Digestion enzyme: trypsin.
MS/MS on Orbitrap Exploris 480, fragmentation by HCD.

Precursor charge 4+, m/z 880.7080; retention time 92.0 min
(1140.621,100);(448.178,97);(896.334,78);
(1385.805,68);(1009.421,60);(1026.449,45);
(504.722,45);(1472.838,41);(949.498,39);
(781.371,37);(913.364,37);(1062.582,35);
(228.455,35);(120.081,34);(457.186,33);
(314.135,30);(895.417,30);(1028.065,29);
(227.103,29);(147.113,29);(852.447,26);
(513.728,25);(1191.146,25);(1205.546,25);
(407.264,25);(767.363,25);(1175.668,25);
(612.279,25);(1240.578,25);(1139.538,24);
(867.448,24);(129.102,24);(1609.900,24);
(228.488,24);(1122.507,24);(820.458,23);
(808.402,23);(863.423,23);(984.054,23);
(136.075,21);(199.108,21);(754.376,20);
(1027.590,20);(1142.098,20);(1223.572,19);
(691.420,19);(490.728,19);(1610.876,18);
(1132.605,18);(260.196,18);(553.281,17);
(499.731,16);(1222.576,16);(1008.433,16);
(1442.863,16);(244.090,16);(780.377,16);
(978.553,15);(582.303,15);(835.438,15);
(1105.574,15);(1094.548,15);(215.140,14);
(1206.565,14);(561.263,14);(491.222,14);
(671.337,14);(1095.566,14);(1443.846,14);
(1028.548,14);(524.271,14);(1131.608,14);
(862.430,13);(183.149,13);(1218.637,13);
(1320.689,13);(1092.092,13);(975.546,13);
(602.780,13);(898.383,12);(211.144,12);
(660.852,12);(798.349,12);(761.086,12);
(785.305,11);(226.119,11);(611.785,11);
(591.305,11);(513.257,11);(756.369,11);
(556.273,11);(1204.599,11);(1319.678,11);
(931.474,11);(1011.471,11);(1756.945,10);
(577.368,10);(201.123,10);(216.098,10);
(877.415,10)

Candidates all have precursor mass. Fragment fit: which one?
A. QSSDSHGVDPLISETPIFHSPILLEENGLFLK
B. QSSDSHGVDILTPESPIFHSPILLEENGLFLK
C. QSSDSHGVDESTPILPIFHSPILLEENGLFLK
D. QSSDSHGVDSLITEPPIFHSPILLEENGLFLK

Answer: B, QSSDSHGVDILTPESPIFHSPILLEENGLFLK. The counts of b and y ions that match are 18 for A, 24 for B, 18 for C and 18 for D.

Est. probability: 0.99
Identified fragments: y(1) 147.113, y(2) 260.196, y(3) 407.264, y(5) 577.368, y(6) 691.420, y(7) 820.458, y(8) 949.498, y(9) 1062.582, y(10) 1175.668, y(12) 1385.805, y(13) 1472.838, y(14) 1609.900, y(15) 1756.945, y(17)++ 984.054, y(19)++ 1092.092, y(20)++ 1140.621, y(21)++ 1191.146, b(2) 216.098, b(9) 913.364, b(9)++ 457.186, b(10) 1026.449, b(10)++ 513.728, b(11) 1139.538, b(12) 1240.578, y(1)-H2O 129.102, y(17)-NH3++ 975.546, y(20)-H2O++ 1131.608, b(9)-NH3 896.334, b(9)-H2O++ 448.178, b(10)-H2O 1008.433, b(10)-NH3 1009.421, b(10)-H2O++ 504.722, b(11)-NH3 1122.507, b(11)-H2O++ 561.263, b(12)-H2O 1222.576, b(12)-H2O++ 611.785, b(12)-NH3++ 612.279, int(PI-CO) 183.149, int(TP) 199.108, int(PI) 211.144, int(LT) 215.140, int(PE) 227.103, int(PES) 314.135, int(PESPI) 524.271, int(PIFHS) 582.303, int(PESPIF) 671.337, immonium F 120.081, b(12)-H2O isotope 1223.572